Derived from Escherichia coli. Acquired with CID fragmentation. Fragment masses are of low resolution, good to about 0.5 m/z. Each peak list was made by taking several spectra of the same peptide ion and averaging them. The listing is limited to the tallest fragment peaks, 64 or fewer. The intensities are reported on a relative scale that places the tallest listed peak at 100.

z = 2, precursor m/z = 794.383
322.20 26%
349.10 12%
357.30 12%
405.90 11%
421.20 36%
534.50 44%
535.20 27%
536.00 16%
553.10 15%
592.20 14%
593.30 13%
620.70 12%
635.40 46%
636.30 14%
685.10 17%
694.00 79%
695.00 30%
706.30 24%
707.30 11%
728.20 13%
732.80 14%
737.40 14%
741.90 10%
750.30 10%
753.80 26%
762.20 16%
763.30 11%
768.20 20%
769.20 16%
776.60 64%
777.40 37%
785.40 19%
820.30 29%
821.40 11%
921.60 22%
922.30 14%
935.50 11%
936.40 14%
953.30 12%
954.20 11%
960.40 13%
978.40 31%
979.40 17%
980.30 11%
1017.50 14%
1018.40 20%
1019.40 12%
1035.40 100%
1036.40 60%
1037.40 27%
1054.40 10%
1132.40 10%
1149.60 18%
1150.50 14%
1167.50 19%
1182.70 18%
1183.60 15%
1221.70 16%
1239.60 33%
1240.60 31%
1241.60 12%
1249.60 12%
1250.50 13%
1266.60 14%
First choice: NSFGFGGTNATLVM(+15.99)R (confident, 99%)
Elemental formula: C68H106N20O22S
Calculated mass: 1586.7511 Da
Intensity explained: 65%
Protein match: 3-oxoacyl-[acyl-carrier-protein] synthase 1 (fabB, P0A953)
Stretches of unproven order: M14-R15
Fragment assignments:
- 1035.40: y10
- 694.00: y13++
- 1036.40: y10 isotope
- 635.40: y5
- 534.50: y4
- 421.20: y3
- 1239.60: y12
- 978.40: y9
- 1240.60: y12 isotope
- 820.30: y7
- 535.20: b5-H2O
- 322.20: y2
- 706.30: y6
- 921.60: y8
- 768.20: b8
- 1167.50: b12
- 785.40: precursor-H2O++
- 1149.60: b12-H2O
- 1182.70: y11
- 979.40: y9 isotope
- 1183.60: y11 isotope
- 553.10: b5
- 1266.60: b13
- 737.40: y14++
- 636.30: y5 isotope
- 936.40: b10-NH3
- 592.20: b6-H2O
- 1017.50: y10-H2O
- 349.10: b3
- 1249.60: b13-NH3
- 953.30: b10
- 707.30: y6 isotope
- 935.50: b10-H2O
- 821.40: y7 isotope
- 750.30: b8-H2O
- 1054.40: b11